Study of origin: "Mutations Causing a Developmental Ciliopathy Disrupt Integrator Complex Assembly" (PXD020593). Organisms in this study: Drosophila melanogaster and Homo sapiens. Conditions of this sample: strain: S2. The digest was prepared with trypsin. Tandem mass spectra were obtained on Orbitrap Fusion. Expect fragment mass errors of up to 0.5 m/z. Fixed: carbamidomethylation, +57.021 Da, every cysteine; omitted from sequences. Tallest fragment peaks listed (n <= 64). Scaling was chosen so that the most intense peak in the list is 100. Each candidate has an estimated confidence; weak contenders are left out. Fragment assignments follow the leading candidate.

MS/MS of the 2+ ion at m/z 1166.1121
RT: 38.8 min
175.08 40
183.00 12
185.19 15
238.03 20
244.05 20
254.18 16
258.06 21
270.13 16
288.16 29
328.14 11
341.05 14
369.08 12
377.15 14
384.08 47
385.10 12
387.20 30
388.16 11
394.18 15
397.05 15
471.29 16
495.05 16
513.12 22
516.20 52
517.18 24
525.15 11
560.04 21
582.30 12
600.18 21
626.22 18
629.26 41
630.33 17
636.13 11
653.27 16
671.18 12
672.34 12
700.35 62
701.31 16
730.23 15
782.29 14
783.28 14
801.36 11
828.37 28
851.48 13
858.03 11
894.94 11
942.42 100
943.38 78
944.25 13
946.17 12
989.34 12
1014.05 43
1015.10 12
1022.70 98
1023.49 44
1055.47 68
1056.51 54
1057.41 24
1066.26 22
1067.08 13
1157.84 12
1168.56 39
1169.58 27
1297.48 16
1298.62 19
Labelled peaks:
- y1 +R, 175.08
- y3 +VL, 387.20
- y4 +E, 516.20
- y5 +I, 629.26
- y6 +A, 700.35
- y7 +Q, 828.37
- y8 +N, 942.42
- y9 +L, 1055.47
- y10 +L, 1168.56
- y15^2, 894.94
- y18^2 +PSA, 1022.70
- b4, 385.10
- b7 +SAQ, 671.18
- y3-18, 369.08
- b2-18, 183.00
- b6-18, 525.15
- b7-18, 653.27
- b8-18, 782.29
- b8-17, 783.28
- y2-18 or b3-18, 270.13
- y2 or b3, 288.16
- y3 M+1, 388.16
- y4 M+1, 517.18
- y5 M+1, 630.33
- y6 M+1, 701.31
- y9 M+1, 1056.51
- y10 M+1, 1169.58
Putative peptide: LSSPSAQESFELLNQAIEVLR
Conf.: near certain
Mods: none; Formula: C102H167N27O35; Precursor mass error: -0.9 ppm; Matched intensity: 54%; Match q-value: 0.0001; From protein: Nuclear pore complex protein Nup88 (mbo, Q9GYU8); Location: 513-533; Residues whose order the peaks leave open: L1-S3, S5-A6, E8-E11, V19-L20